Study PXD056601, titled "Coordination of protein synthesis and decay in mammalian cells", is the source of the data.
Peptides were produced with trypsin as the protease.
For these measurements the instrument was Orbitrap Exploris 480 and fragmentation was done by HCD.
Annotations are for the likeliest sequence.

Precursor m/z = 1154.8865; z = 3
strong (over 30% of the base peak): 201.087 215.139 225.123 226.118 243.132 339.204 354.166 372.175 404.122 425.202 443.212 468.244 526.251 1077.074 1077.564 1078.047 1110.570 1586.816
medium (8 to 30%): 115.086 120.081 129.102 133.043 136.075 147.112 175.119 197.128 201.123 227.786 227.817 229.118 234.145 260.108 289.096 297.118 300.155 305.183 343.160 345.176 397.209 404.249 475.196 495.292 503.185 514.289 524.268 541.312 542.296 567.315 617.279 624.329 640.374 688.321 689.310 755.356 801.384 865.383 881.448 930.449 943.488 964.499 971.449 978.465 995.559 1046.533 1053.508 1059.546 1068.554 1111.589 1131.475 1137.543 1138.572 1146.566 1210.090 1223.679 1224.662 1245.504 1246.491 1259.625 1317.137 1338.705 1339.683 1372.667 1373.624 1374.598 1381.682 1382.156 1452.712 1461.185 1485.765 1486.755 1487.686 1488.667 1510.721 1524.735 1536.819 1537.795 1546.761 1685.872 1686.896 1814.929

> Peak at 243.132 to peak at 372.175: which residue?
The residue matching the gap of 129.043 is glutamate (E), residue mass 129.043.

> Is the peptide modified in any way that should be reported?
Yes, this peptide carries carbamidomethylation on C6, deamidation on N20 and carbamidomethylation on C21.

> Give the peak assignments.
y1 = 147.112, y2 = 234.145, y4 = 526.251, y6 = 755.356, y8 = 971.449, y9 = 1131.475, y10 = 1246.491, y11 = 1374.598, y12 = 1487.686, y17^2 = 1053.508, y20^2 = 1210.090, y21^2 = 1259.625, y22^2 = 1317.137, y24^2 = 1461.185, y25^2 = 1510.721, b2 = 243.132, b3 = 372.175, b4 = 443.212, y1-18 = 129.102, y3-18 = 345.176, y23-17^2 = 1372.667, b2-18 = 225.123, b3-18 = 354.166, b4-18 = 425.202, b5-18 = 524.268, b13-18 = 1452.712, a2 = 215.139, int EAV = 300.155, int QDV = 343.160, int C(cam)QD = 404.122, immonium C(cam) = 133.043, immonium Y = 136.075

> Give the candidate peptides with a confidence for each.
ELEAVC(cam)QDVLSLLDNYLIKN(deam)C(cam)SETQYESK, 95%